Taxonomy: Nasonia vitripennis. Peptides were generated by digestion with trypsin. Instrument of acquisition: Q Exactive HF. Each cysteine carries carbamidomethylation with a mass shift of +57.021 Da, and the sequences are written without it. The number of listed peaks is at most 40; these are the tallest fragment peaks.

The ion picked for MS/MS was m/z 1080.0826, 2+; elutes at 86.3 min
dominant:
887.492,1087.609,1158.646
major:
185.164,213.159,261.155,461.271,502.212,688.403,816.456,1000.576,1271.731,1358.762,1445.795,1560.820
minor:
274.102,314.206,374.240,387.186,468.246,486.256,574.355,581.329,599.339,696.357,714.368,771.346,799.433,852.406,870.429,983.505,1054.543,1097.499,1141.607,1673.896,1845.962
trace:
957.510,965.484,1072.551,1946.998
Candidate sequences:
1) VLTGDLDSSLASLAQNLSINK: 99%
Modified residues: none; Explained intensity: 90%; Cleavages seen: 17 of 20; Order not shown by the fragments: V1-L2, G4-D5, N20-K21
Peak identities:
- a2, 185.164
- b2, 213.159
- y2, 261.155
- int(TGD), 274.102
- b3, 314.206
- y3, 374.240
- int(LTGD), 387.186
- y4, 461.271
- b5-18, 468.246
- b5, 486.256
- y5, 574.355
- b6-18, 581.329
- b6, 599.339
- y6, 688.403
- b7-18, 696.357
- b7, 714.368
- y7-17, 799.433
- y7, 816.456
- y8, 887.492
- y19-17^2+, 965.484
- b10-18, 983.505
- y9, 1000.576
- b11-18, 1054.543
- b11, 1072.551
- y10, 1087.609
- y11, 1158.646
- y12, 1271.731
- y13, 1358.762
- y14, 1445.795
- y15, 1560.820
- y16, 1673.896
- y18, 1845.962
- y19, 1946.998